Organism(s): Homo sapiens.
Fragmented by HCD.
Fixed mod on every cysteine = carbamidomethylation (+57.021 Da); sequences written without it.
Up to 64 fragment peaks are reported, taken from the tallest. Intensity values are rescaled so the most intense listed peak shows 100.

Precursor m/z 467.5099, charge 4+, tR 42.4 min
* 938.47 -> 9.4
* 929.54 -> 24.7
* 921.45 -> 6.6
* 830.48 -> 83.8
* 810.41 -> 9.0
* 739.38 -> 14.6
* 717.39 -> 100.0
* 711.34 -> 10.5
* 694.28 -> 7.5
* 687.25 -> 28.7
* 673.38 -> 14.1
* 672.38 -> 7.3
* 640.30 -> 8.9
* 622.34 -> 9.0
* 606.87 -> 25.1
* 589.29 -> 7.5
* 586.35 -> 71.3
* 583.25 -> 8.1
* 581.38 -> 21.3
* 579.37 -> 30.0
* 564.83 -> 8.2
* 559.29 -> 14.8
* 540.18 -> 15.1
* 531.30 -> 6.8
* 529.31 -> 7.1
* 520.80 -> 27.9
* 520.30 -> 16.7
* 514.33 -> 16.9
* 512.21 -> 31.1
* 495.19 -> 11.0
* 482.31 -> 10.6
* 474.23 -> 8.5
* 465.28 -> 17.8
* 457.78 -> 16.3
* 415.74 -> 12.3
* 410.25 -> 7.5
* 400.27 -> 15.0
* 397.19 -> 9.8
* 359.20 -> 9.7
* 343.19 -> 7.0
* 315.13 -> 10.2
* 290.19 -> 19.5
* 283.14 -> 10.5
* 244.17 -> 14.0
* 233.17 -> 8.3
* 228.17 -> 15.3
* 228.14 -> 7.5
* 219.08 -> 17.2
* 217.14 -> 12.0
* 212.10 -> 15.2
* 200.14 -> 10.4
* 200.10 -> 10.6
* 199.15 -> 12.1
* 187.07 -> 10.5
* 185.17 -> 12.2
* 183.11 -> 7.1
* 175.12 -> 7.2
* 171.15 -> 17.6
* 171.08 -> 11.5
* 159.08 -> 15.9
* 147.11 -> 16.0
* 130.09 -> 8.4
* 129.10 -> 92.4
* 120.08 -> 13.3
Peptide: VKPNANDAQVLMWRPK, 99%
Mods: none
Monoisotopic mass: 1865.9934 Da
Error: +9.1 ppm
Explained intensity: 63%
Backbone bonds with an ion: 11 of 15
Neutral mass: 1866.010 Da
Order taken from the database: V1-K2, P3-N6
Annotated peaks: y1 = 147.11; y2 = 244.17; y3 = 400.27; y4 = 586.35; y5 = 717.39; y5++ = 359.20; y6 = 830.48; y6++ = 415.74; y7 = 929.54; y7++ = 465.28; y8++ = 529.31; y9++ = 564.83; y10++ = 622.34; b2 = 228.17; b7 = 739.38; b9 = 938.47; y1-H2O = 129.10; y1-NH3 = 130.09; y8-NH3++ = 520.80; b9-NH3 = 921.45; internal-DA-CO = 159.08; internal-DA = 187.07; internal-AQ = 200.10; internal-QV-CO = 200.14; internal-PN = 212.10; internal-QV = 228.14; internal-PNA = 283.14; internal-DAQ = 315.13; internal-WR = 343.19; internal-PNAN = 397.19; internal-MWR = 474.23; internal-PNAND = 512.21; internal-PNANDA = 583.25